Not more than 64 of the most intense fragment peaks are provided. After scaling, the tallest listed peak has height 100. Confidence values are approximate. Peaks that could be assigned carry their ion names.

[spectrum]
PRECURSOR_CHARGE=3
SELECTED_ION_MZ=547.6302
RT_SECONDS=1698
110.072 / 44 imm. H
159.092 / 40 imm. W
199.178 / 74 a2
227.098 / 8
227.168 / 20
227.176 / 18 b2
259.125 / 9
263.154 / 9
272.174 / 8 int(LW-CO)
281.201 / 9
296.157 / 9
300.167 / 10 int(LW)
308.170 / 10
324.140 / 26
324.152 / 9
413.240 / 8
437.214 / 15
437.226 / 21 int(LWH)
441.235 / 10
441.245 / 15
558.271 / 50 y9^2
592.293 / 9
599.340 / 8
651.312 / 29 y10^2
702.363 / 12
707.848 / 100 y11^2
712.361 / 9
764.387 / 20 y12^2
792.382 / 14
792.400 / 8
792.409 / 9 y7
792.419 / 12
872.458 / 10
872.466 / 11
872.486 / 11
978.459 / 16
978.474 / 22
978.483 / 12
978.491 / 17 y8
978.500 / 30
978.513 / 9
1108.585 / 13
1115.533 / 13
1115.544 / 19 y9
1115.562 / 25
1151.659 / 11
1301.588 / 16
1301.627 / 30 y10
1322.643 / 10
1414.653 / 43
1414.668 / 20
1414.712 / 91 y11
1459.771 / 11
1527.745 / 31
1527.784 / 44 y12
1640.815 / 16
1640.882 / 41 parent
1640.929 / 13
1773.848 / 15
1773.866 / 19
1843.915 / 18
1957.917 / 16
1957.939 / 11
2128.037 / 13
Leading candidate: LLLWHWDTTQSLK
Assignment confidence: 0.99
Molecular formula: C78H117N19O20; Precursor mass error: -2.1 ppm; Share of listed intensity explained: 50%; Bonds covered: 6 of 12; Protein match: Low affinity immunoglobulin epsilon Fc receptor (FCER2, P06734); Residues: 42-54; Organism: Homo sapiens

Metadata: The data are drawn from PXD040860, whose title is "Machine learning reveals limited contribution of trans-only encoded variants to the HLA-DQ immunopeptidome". Sample species: Homo sapiens. Conditions of this sample: run type: fraction series; strain: IHW09061; material: HLA-homozygous B lymphoblastoid cells; medium: RPMI with 15% fetal bovine serum and sodium pyruvate; extract: HLA-DQ-bound peptides (SPVL3 antibody affinity eluate); fraction: RP-HPLC fraction 24. The peptides went into the measurement without being digested by a protease. Acquisition instrument: TripleTOF 5600.